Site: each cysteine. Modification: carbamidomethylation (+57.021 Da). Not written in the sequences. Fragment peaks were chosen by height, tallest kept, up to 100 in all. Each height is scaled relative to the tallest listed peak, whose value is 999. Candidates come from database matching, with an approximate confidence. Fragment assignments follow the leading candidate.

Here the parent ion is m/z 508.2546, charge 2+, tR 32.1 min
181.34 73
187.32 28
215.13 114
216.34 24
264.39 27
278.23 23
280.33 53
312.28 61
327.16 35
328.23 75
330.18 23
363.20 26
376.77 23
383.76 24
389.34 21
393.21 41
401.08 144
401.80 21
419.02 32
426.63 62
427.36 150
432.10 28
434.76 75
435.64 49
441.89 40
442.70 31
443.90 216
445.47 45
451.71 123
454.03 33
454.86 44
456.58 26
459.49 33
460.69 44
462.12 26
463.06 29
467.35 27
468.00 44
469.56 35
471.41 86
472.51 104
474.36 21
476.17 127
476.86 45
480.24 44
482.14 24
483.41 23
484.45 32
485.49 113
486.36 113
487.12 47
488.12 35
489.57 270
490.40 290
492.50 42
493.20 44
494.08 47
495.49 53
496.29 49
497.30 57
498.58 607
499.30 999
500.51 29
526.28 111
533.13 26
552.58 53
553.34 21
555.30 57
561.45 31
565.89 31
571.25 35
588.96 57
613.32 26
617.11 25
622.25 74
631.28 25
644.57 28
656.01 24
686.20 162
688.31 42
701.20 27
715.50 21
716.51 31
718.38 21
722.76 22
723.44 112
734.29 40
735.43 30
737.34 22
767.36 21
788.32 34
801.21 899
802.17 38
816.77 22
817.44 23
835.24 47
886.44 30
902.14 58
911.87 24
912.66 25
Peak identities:
b2: 215.13
y2: 328.23
b3: 330.18
y6²⁺: 401.08
y3: 427.36
y7²⁺: 451.71
b4: 490.40
parent-H2O²⁺: 499.30
y4: 526.28
b5-H2O: 571.25
y5: 686.20
b6: 688.31
y6: 801.21
y6+i: 802.17
b7-H2O: 817.44
Leading candidate: LTDCVVM[Oxidation]R[Label:13C(6)]
Assignment confidence: confident, 99%
Elemental formula: C34[13C]6H72N12O14S2; Error: +1.3 ppm; Neutral mass: 1014.495 Da; Order taken from the database: M7-R8

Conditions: Origin (species): Mus musculus. Recorded for this sample: strain: TtT/GF; material: cultured cells; silac mix: vehicle (light) and TGFβ (heavy); fraction: fraction 11. The enzyme used for digestion was trypsin. What were the spectra measured on? LTQ Orbitrap. Fragment m/z values are accurate only to about 0.5.